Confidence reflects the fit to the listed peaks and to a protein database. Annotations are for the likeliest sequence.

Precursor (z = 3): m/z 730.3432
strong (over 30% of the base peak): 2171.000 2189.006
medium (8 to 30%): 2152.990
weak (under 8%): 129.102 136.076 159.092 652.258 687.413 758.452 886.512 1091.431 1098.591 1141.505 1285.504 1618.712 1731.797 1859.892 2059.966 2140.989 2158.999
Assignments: y6+ at 687.413 | y7+ at 758.452 | y8+ at 886.512 | y10+ at 1098.591 | y14+ at 1618.712 | y15+ at 1731.797 | y16+ at 1859.892 | y18+ at 2059.966 | b9+ at 1091.431 | b11++ at 652.258 | b11-H2O+ at 1285.504 | prec+ at 2189.006
Top hit: EAEKLESEHPDQAQAILSR + a calcium ion in place of two protons (+37.947 Da) (site open) [tentative]
Observed mass: 2188.008 Da

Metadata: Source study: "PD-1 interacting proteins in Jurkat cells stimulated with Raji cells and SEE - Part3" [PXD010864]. The origin of the sample is Homo sapiens. The sample: strain: Jurkat T cells with Raji B cells; material: cell lysate; extract: Strep-Tactin affinity purification of PD-1 complexes. The digest was prepared with trypsin. The spectra were recorded on Orbitrap Fusion Lumos. The peak lists were processed by MaxQuant, which moves fragments of known charge to their 1+ m/z.